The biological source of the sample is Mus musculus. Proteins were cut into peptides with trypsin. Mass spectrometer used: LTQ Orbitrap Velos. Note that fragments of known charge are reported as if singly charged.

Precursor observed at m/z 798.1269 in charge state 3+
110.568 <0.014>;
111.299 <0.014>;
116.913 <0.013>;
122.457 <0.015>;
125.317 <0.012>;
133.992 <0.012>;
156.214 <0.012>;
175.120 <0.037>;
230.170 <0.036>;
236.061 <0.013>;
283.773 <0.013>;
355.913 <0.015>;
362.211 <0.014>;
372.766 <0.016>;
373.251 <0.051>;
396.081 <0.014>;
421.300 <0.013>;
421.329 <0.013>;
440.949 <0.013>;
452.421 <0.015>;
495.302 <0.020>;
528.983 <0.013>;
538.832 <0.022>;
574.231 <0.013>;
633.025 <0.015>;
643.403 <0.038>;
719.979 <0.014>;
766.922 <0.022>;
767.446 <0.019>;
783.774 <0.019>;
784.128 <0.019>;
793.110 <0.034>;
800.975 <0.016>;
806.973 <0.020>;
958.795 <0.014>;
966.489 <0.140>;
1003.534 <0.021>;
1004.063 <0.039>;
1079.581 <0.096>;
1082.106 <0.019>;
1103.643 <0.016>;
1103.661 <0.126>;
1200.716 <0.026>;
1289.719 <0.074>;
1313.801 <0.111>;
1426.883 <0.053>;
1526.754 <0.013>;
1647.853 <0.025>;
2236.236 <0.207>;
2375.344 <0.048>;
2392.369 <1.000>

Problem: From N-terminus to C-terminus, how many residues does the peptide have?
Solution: Length: 17 residues.

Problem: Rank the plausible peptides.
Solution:
- (tmt)-TGK(tmt)PFNPLLGETYELVR, probability 0.99

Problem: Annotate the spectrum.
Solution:
| m/z | ion |
|---|---|
| 2392.369 | p |
| 966.489 | y8 |
| 1103.661 | b6 |
| 1313.801 | b8 |
| 1079.581 | y9 |
| 1289.719 | y11 |
| 1426.883 | b9 |
| 373.251 | b3(2+) |
| 175.120 | y1 |
| 230.170 | intact tag |
| 1200.716 | b7 |
| 1647.853 | y14 |
| 766.922 | y13-H2O(2+) |
| 1003.534 | b14(2+) |
| 806.973 | b11(2+) |